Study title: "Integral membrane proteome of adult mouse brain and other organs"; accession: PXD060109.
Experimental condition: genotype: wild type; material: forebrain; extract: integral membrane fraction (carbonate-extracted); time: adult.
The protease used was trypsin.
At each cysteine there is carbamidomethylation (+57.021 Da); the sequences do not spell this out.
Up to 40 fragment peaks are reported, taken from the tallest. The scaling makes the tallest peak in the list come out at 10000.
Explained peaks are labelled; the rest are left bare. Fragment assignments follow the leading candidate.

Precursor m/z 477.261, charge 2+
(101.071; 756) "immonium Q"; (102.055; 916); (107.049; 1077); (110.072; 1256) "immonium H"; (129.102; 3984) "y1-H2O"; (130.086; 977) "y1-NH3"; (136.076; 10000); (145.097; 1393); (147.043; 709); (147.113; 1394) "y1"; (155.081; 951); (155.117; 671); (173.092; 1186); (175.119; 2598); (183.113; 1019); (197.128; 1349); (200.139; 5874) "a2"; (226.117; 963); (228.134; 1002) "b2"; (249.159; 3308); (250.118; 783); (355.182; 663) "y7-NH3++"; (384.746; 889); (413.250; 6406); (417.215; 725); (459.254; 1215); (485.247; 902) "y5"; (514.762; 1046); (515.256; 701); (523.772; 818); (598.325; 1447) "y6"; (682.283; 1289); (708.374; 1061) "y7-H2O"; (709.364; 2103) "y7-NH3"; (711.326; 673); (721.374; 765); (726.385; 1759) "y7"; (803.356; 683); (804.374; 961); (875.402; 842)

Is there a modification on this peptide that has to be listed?
Modifications to report: none.

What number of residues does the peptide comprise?
9 residues.

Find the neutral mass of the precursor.
Neutral mass: 952.507 Da; formula: (m/z − 1.00728) × 2.

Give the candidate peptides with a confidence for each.
NIQLGHSGK
Estimated confidence: 99%
Alternatives: none in contention

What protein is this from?
Contactin-6 (Cntn6, Q9JMB8), residues 566 to 574.

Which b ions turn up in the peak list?
b2.

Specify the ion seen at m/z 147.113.
m/z 147.113 is assigned as y1, that is, the last residue (K), charge 1+.

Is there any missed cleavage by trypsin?
There are none.